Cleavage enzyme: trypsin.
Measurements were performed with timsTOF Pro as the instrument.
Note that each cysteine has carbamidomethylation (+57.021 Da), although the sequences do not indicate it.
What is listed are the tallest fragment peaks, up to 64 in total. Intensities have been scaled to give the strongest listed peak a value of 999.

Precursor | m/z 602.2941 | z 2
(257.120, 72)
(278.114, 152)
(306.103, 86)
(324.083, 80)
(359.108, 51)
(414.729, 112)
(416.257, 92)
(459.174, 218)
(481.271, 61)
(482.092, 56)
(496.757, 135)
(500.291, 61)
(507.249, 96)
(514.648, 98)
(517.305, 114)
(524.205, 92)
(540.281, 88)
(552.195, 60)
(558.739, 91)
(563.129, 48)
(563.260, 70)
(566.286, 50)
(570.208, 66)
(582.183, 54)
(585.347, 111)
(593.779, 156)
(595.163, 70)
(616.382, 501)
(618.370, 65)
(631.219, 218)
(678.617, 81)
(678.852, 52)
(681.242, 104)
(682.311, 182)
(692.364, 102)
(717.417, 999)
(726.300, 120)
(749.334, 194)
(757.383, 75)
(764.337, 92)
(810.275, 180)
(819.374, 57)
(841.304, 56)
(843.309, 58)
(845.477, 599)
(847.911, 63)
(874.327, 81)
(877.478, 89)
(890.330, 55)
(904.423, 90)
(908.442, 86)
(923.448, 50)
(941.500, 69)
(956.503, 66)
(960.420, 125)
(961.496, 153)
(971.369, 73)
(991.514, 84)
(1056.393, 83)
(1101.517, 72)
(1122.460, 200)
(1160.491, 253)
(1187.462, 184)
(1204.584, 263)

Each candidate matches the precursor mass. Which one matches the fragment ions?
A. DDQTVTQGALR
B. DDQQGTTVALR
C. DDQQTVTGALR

C - DDQQTVTGALR.

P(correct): 0.99
Assigned peaks: 414.729 = y8-NH3²⁺, 416.257 = y4, 517.305 = y5, 570.208 = b5-H2O, 593.779 = precursor-NH3²⁺, 616.382 = y6, 717.417 = y7, 845.477 = y8, 956.503 = y9-NH3